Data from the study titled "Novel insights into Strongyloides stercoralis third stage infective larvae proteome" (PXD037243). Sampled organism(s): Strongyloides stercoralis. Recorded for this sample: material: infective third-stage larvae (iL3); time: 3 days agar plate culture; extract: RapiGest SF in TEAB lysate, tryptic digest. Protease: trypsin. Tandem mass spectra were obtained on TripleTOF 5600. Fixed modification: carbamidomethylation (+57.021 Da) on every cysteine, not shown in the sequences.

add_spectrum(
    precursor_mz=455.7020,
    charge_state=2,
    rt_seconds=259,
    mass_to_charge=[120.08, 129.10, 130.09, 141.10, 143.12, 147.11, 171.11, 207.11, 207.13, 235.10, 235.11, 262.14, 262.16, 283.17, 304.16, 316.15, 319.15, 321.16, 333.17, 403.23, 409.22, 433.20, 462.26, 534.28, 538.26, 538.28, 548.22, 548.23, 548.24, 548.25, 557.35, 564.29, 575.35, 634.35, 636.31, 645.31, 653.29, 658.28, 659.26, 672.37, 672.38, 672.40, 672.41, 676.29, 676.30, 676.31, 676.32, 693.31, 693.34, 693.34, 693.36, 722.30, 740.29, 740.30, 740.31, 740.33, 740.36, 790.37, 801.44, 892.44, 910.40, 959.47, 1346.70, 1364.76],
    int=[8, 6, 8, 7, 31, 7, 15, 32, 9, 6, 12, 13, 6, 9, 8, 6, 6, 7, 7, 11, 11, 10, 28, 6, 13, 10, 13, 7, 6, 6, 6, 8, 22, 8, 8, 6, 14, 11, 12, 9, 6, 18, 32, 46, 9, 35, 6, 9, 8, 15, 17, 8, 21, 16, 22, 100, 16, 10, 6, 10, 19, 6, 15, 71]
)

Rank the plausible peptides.
SFQDEER
Reliability: 0.98
Alternatives: nothing close

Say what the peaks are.
imm. F = 120.08 | a2 = 207.11 | b2 = 235.11 | y2 = 304.16 | y3 = 433.20 | y4 = 548.23 | y5-H2O = 658.28 | y5-NH3 = 659.26 | y5 = 676.29

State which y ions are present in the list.
y2, y3, y4 and y5.